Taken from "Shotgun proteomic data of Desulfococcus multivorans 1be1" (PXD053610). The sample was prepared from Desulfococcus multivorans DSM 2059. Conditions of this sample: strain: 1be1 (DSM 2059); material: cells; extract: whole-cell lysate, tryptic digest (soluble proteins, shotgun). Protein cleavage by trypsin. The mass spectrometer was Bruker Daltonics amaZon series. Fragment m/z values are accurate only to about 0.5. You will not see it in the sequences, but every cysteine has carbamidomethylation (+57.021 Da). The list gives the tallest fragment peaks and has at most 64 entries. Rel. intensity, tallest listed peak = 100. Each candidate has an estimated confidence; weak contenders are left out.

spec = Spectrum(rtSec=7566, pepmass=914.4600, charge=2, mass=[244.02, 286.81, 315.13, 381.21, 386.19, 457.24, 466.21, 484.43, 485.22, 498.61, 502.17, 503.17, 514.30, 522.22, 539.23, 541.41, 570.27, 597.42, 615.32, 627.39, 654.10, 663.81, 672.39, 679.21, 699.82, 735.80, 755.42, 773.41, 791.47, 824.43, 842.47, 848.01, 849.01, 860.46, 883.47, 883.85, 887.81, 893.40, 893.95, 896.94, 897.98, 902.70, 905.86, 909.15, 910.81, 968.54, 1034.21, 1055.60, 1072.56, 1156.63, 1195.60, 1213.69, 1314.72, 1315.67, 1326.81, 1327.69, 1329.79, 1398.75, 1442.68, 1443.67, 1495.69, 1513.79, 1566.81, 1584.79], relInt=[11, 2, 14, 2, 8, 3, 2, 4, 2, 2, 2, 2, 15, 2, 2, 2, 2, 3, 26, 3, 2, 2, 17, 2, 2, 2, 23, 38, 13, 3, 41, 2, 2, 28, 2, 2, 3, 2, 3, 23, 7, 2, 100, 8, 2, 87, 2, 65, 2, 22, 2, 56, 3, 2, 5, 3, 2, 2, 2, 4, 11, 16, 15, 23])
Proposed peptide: MDLAALGTSPDEIGAAAPK [very high, 99%]
Chemical formula: C78H130N20O28S; Monoisotopic mass: 1826.9084 Da; Error: -1.6 ppm; Cleavages seen: 13 of 18; Protein: Electron transfer flavoprotein alpha/beta-subunit (dsmv_2378, S7TTR5); Organism: Desulfococcus multivorans; Observed mass: 1826.905 Da
Matched peaks:
prec-H2O^2+	905.86
y10	968.54
y11	1055.60
y13	1213.69
b9-H2O	842.47
b8	773.41
b9	860.46
b6	615.32
b8-H2O	755.42
b17	1584.79
y12	1156.63
b7	672.39
b16	1513.79
y6	514.30
b17-H2O	1566.81
y3	315.13
y17^2+	791.47
y2	244.02
b16-H2O	1495.69
y4	386.19
y14	1326.81
y5	457.24
b13	1314.72
y7	627.39
b6-H2O	597.42
y14 isotope	1327.69
y14^2+	663.81
b5	502.17
b11	1072.56
y13-H2O	1195.60
b13 isotope	1315.67
b15	1442.68